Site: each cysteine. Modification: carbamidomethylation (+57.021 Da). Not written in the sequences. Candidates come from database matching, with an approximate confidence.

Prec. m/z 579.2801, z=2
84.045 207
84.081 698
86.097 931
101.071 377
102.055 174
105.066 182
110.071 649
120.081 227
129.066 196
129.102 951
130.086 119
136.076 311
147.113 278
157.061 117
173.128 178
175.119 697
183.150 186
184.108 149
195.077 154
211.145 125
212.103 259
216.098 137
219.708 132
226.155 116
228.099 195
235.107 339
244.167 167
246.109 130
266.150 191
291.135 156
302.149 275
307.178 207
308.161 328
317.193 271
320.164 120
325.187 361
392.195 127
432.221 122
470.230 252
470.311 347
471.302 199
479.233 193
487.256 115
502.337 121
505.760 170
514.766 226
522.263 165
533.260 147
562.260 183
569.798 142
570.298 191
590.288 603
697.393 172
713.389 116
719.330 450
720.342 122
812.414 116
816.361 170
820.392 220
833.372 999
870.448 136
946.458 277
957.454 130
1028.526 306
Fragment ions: 175.119: y1 +R, 317.193: y3 +AA, 432.221: y4 +D, 590.288: y6 +GT, 719.330: y7 +E, 833.372: y8 +N, 946.458: y9 +L, 522.263: y10^2 +P, 212.103: b2 +NP, 325.187: b3 +L, 195.077: b2-NH3, 307.178: b3-H2O, 308.161: b3-NH3, 184.108: a2, 84.045: imm E-H2O, 86.097: imm L/I, 102.055: imm E
Proposed peptide: NPLNEGTDAAR
P(correct): 99%
PTMs: none; Molecular formula: C46H76N16O19; Precursor mass error: -1.4 ppm; Matched intensity: 38%; Source protein: Synaptogyrin-1 (SYNGR1, O43759); Location: 138-148; Observed mass: 1156.546 Da; Order not fixed by the main ion series: G6-T7

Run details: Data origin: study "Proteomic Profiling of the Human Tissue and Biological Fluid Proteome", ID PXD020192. Derived from Homo sapiens. Conditions of this sample: material: frontal cortex; clinical group: normal. Proteins were digested with trypsin. Instrument: Q Exactive HF; fragmentation: HCD.